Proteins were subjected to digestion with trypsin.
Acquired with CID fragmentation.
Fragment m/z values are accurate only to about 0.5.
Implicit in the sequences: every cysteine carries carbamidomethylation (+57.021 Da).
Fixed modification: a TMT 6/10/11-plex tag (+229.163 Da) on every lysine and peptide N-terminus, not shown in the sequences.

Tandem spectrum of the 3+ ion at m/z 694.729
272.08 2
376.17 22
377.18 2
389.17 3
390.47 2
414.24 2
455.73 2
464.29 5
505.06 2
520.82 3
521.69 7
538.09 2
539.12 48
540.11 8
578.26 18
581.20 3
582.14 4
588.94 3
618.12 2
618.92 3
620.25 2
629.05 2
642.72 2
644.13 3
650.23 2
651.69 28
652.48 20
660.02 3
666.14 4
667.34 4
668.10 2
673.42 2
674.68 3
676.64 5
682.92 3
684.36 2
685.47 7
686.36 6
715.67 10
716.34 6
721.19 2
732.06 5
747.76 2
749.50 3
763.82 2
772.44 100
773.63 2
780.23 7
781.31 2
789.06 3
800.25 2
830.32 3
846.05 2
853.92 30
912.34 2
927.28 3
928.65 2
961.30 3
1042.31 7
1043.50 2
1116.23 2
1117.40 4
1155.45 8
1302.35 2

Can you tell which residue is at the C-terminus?
K, that is, lysine.

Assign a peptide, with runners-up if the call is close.
MLQEDPVLFQLYK (prob. 99%)

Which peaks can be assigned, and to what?
376.17 y1; 539.12 y2; 780.23 y4; 927.28 y5; 520.82 y6++; 618.92 y8++; 1042.31 b7; 521.69 b7++; 1155.45 b8; 578.26 b8++; 651.69 b9++; 715.67 b10++; 772.44 b11++; 853.92 b12++; 377.18 y1 13C; 540.11 y2 13C; 781.31 y4 13C; 1043.50 b7 13C

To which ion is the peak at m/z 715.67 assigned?
m/z 715.67 corresponds to b10++, i.e. the first 10 residues (MLQEDPVLFQ), charge 2+.

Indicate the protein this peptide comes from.
General transcription factor IIH subunit 1 (Gtf2h1, Q9DBA9), residues 117 to 129.

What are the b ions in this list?
b7, b8, b9, b10, b11 and b12.